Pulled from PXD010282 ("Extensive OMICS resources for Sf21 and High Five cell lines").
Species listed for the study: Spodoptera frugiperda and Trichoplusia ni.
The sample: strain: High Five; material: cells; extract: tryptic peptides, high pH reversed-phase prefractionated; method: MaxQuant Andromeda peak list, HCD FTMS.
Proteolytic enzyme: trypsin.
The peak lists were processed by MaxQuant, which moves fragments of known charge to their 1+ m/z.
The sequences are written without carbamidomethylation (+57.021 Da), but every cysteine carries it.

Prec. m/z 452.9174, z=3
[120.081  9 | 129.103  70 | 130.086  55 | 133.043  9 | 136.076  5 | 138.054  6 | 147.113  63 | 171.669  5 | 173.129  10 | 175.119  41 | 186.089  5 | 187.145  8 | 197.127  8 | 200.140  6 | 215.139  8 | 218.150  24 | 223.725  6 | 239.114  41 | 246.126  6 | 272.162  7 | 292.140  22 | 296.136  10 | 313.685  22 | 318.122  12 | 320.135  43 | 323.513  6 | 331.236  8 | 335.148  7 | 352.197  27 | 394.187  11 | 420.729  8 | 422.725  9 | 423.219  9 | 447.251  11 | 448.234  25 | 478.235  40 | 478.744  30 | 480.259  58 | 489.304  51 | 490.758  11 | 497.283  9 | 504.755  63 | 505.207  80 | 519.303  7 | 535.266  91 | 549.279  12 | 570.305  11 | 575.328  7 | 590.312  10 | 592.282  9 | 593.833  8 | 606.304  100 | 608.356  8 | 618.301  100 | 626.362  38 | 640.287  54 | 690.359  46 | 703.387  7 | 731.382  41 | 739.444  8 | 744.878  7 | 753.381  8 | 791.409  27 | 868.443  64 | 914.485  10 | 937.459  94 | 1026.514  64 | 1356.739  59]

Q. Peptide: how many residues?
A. Residue count: 13.

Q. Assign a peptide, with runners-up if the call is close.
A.
1) (pyro)-QAHGQLLHSALAK [0.99]

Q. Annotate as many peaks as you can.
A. b6+ (618.301), b9-H2O+ (937.459), b5+ (505.207), y1-H2O+ (129.103), b8+ (868.443), b10+ (1026.514), b10-H2O++ (504.755), y1+ (147.113), precursor+ (1356.739), y1-NH3+ (130.086), y5+ (489.304), b3+ (320.135), b7+ (731.382), b9++ (478.235), y6+ (626.362), y2+ (218.150), a3+ (292.140), y6++ (313.685), b11++ (570.305), internal-HSA (296.136), y7+ (739.444), y6-H2O+ (608.356), y3+ (331.236), y10++ (519.303), internal-SAL (272.162), a7+ (703.387), y2-H2O+ (200.140), internal-GQ (186.089)

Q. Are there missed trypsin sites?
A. It has none.

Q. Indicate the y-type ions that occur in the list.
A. y1, y2, y3, y5, y6, y7 and y10.

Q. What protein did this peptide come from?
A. HEAT repeat-containing protein 5B (LOC113499540, A0A7E5W5E2, Trichoplusia ni), residues 1820 to 1832.

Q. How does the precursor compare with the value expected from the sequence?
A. From the calculated m/z, 452.9176, an error of -0.5 ppm follows.